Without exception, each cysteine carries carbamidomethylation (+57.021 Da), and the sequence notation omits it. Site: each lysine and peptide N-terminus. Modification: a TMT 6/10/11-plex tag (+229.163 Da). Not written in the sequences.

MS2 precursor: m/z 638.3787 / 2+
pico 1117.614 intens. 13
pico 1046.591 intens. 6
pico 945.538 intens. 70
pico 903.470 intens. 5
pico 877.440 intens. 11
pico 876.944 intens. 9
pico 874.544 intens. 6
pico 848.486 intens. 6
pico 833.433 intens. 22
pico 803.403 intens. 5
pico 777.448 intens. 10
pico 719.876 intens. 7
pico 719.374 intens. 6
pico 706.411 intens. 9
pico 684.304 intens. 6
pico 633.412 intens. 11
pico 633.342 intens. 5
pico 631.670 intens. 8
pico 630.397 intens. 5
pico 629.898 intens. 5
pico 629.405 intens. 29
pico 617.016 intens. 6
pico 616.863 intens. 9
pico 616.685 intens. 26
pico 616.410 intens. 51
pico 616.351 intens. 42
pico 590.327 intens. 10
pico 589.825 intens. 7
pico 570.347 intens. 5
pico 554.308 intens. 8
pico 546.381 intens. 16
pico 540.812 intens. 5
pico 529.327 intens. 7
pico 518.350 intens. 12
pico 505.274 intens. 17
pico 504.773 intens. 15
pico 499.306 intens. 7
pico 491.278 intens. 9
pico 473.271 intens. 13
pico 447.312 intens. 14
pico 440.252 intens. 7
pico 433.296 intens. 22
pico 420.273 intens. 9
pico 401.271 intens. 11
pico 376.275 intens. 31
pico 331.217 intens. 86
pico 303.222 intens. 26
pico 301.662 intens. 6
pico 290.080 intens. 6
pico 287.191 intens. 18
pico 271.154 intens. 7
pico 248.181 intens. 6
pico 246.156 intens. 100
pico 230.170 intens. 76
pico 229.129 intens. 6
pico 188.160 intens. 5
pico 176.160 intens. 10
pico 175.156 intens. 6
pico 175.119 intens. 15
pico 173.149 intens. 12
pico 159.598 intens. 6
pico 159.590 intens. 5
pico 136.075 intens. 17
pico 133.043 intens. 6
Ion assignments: 376.275 y1 +K | 433.296 y2 +G | 546.381 y3 +L | 706.411 y4 +C | 777.448 y5 +A | 848.486 y6 +A | 945.538 y7 +P | 473.271 y7²⁺ | 331.217 b1 +T | 499.306 b3 +PA | 570.347 b4 +A | 303.222 a1 | 133.043 imm. C(cam) | 230.170 cleaved tag
Peptide: TPAACLGK (secure)
Chemical formula: C50[13C]8H100N12[15N]2O15S; Monoisotopic mass: 1274.7422 Da; Species: Oceanidesulfovibrio marinus; Measured neutral mass: 1274.743 Da; Order not shown by the fragments: none

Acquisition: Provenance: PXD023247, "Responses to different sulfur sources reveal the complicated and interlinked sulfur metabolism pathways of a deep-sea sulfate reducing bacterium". This one is from Oceanidesulfovibrio marinus. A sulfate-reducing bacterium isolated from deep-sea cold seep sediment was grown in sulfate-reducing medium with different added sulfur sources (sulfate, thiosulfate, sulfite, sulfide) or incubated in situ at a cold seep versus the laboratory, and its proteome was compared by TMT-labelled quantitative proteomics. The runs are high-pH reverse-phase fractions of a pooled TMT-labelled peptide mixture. Recorded for this sample: run type: fraction series; strain: CS1; material: cells. The proteins underwent trypsin digestion. Peptides were fragmented with HCD and the spectra were recorded on Q Exactive Plus.